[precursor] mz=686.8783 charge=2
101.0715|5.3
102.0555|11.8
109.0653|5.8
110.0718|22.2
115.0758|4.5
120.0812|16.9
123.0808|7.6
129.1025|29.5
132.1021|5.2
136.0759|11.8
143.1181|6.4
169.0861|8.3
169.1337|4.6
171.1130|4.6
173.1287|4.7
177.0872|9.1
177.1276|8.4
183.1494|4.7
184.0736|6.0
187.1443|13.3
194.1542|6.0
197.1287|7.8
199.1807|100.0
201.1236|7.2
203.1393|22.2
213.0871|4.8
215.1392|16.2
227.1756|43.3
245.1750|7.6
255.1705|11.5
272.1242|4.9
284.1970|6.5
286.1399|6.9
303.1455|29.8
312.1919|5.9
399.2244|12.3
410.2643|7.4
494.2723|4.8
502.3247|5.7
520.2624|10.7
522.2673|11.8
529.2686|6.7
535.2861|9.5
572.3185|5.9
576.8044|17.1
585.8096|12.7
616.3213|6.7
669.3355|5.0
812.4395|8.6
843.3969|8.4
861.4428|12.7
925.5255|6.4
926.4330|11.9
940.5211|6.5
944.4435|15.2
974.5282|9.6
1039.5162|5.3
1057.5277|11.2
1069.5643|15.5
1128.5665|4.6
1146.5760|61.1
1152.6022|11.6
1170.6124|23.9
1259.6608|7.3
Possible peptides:
- LLGDLSRGQETLA (99%)
Modified residues: none
Calculated monoisotopic mass: 1371.7358 Da
Share of listed intensity explained: 57%
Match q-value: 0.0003
Organism: Mus musculus
Residues the ladder does not order: S6-Q9, L12-A13
Assigned peaks: 199.18 = a2 | 1146.58 = y11 | 227.18 = b2 | 1170.61 = b11 | 203.14 = y2 | 576.80 = b11-18^2 | 215.14 = TL internal | 1069.56 = b10 | 187.14 = TL-28 internal | 585.81 = b11^2 | 861.44 = y8 | 399.22 = b4 | 102.06 = imm(E) | 1152.60 = b11-18 | 974.53 = y9 | 535.29 = b10^2 | 197.13 = TL-18 internal | 1259.66 = y12 | 201.12 = LS internal | 286.14 = LGD internal | 940.52 = b9 | 284.20 = b3 | 143.12 = LG-28 internal | 101.07 = imm(Q) | 173.13 = LS-28 internal | 1128.57 = y11-18 | 171.11 = LG internal

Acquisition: The biological source of the sample is Mus musculus. Experimental condition: material: brain; strain: C57BL/KS; genotype: Lepr db/+; health: lean control; time: age 15 weeks. The peptides were analyzed without enzymatic digestion. The data were collected using HCD fragmentation.